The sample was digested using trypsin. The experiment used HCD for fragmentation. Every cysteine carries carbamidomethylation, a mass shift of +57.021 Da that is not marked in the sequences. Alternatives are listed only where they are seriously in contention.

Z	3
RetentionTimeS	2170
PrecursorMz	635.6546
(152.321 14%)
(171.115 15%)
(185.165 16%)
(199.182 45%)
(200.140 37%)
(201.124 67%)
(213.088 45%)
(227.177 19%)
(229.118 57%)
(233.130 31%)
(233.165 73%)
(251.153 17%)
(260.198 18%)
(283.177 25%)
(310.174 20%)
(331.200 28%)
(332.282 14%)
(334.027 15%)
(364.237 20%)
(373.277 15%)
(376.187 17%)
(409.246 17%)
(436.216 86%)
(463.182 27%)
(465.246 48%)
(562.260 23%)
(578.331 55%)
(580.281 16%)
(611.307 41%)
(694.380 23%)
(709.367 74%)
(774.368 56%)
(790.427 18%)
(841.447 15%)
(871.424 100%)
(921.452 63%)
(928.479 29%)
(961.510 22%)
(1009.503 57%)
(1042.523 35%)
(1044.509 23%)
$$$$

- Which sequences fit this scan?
  - VDIHLMPDLPYSDVYK [0.99]

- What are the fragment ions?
  y7 = 871.424, y7++ = 436.216, b6 = 709.367, int DI-CO = 201.124, b8 = 921.452, int DI = 229.118, y6 = 774.368, b5 = 578.331, b4 = 465.246, int PD = 213.088, y5 = 611.307, b4++ = 233.130, int PYSD = 463.182, y2 = 310.174, int IHL = 364.237, int IH = 251.153, y3 = 409.246

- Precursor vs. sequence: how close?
  Error +1.6 ppm vs. calculated m/z 635.6536.